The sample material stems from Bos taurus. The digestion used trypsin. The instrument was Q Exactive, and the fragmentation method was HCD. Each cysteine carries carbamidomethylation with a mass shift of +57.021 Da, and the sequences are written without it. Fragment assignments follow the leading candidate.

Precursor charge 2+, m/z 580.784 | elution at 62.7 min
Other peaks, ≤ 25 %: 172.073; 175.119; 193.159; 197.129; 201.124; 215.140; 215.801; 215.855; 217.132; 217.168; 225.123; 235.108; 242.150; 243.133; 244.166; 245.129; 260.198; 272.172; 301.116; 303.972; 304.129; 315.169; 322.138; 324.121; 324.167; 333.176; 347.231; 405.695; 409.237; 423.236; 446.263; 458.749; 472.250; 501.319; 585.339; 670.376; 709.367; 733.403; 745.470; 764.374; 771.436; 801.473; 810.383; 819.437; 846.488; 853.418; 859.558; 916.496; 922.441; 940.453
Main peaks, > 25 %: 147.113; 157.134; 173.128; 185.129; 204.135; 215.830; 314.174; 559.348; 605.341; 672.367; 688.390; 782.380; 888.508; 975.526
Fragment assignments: 175.119 y1+, 272.172 y2+, 472.250 y4+, 585.339 y5+, 672.367 y6+, 819.437 y7+, 916.496 y8+, 458.749 y8++, 324.121 b3-H2O+
Potential peptides: {"EDPFSIAEPR": "high, 90%"}
Modified residues: none; Molecular formula: C51H77N13O18; Calculated monoisotopic mass: 1159.5510 Da; Explained intensity: 13%; Backbone bonds with an ion: 7 of 9; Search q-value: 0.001; Protein match: Zinc finger protein 281 (ZNF281, A0AAA9SNV6); Protein positions: 600-609; Taxon: Bos taurus; Neutral mass: 1159.553 Da; Order taken from the database: E1-D2, A7-E8
Further peaks fit a co-eluting peptide: VSHVSTGGGASLELLEGK, 3+, precursor 580.98. Ions: 147.113 y1+, 204.135 y2+, 324.167 b3+, 333.176 y3+, 423.236 b4+, 446.263 y4+, 559.348 y5+, 688.390 y6+, 782.380 b9+, 801.473 y7+, 853.418 b10+, 888.508 y8+, 940.453 b11+